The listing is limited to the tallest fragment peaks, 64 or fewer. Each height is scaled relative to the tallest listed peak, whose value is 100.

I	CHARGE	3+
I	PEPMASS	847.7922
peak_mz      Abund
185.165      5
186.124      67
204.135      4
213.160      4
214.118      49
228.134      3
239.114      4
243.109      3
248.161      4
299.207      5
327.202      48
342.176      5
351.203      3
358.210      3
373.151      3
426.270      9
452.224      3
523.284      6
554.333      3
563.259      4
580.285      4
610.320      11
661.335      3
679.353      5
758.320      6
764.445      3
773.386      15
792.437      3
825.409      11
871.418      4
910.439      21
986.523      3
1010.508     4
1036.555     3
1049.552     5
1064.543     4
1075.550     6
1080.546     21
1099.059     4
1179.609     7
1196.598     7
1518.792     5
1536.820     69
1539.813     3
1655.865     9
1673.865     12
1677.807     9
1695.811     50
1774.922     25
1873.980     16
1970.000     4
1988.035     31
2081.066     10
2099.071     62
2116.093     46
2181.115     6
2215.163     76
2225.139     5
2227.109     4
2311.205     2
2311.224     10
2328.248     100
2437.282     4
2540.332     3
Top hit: NVLVQNVTHPFLVGLHYSFQTK (99%)
Mods: none
Monoisotopic mass: 2540.3540 Da
Precursor mass error: +0.3 ppm
Matched intensity: 81%
Organism: Nematostella vectensis
Measured neutral mass: 2540.355 Da
What each peak is: 2328.248: y20, 2215.163: y19, 1536.820: y13, 186.124: a2, 2099.071: y18-NH3, 214.118: b2, 327.202: b3, 2116.093: y18, 1988.035: y17, 1774.922: y15, 910.439: y7, 1080.546: y9, 1873.980: y16, 773.386: y6, 1673.865: y14, 610.320: y5, 2311.224: y20-NH3, 1655.865: y14-H2O, 426.270: b4, 1179.609: y10, 523.284: y4, 1049.552: y18-H2O(2+), 1518.792: y13-H2O, 185.165: int. VL-CO, 299.207: a3, 342.176: int. VQN, 239.114: int. TH, 213.160: int. VL, 248.161: y2, 358.210: y3-H2O, 554.333: b5, 228.134: int. VQ, 243.109: int. QN, 452.224: int. NVTH

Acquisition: The sample is from Nematostella vectensis. Digestion of the proteins employed trypsin. MS used: Q Exactive. Charge deconvolution was applied to those fragments whose charge was readable.